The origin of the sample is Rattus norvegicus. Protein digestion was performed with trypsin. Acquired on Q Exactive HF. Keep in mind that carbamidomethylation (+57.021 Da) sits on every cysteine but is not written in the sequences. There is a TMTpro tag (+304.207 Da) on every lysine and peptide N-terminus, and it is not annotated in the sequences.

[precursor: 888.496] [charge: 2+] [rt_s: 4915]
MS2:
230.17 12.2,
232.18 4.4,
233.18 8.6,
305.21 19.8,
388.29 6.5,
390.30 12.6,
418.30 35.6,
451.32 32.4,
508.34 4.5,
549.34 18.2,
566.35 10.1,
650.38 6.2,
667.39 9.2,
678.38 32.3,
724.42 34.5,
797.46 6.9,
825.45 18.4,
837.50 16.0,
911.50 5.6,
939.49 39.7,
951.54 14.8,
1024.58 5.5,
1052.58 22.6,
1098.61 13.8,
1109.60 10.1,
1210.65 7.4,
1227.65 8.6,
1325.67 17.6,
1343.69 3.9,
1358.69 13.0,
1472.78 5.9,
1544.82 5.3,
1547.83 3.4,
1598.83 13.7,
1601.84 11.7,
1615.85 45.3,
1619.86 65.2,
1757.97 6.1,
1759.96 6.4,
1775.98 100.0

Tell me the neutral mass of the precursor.
1774.977 Da [(m/z − 1.00728) × 2].

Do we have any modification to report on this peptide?
No modification to report.

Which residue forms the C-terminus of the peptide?
K (lysine).

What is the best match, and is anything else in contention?
LMEFNLGTDK (confident)

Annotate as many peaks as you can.
cleaved tag 305.21, a1 390.30, b1 418.30, y1 451.32, b2 549.34, y2 566.35, a3 650.38, y3 667.39, b3 678.38, y4 724.42, a4 797.46, b4 825.45, y5 837.50, a5 911.50, b5 939.49, y6 951.54, a6 1024.58, b6 1052.58, y7 1098.61, b7 1109.60, b8 1210.65, y8 1227.65, b9 1325.67, y9 1358.69, parent 1775.98

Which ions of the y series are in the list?
y1, y2, y3, y4, y5, y6, y7, y8 and y9.

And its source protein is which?
Exocyst complex component 5 (Exoc5, P97878), residues 321 to 330.